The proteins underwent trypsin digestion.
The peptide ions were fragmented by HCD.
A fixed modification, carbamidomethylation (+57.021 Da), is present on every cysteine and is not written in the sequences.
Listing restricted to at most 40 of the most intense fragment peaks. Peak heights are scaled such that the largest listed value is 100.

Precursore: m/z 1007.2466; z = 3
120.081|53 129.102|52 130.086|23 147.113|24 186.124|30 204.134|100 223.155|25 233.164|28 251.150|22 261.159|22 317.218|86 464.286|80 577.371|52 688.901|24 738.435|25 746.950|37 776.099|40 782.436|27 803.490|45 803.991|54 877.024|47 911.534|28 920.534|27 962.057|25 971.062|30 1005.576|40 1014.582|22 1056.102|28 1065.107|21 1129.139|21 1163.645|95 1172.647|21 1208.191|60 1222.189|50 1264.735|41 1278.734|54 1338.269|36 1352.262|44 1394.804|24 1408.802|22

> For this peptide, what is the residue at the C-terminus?
K, lysine.

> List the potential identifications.
HILRFNRPFLVVIFSTSTQSVLFLGK, probability 99%

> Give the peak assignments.
120.081 imm. F
129.102 y1-H2O
130.086 y1-NH3
147.113 y1
186.124 y2-H2O
204.134 y2
223.155 a2
233.164 int FL-CO
251.150 b2
261.159 int FL
317.218 y3
464.286 y4
577.371 y5
688.901 b11-NH3++
738.435 b12-NH3++
746.950 b12++
803.490 b13++
803.991 b13++ isotope
877.024 b14++
911.534 b15-H2O++
920.534 b15++
962.057 b16-H2O++
971.062 b16++
1005.576 b17-H2O++
1014.582 b17++
1056.102 b18-H2O++
1065.107 b18++
1129.139 b19++
1163.645 b9-H2O
1172.647 b20++
1222.189 b21++
1278.734 b22++
1352.262 b23++
1408.802 b24++

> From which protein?
Kallistatin (SERPINA4, P29622), residues 395 to 420.

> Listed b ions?
b2, b12, b13, b14, b15, b16, b17, b18, b19, b20, b21, b22, b23 and b24.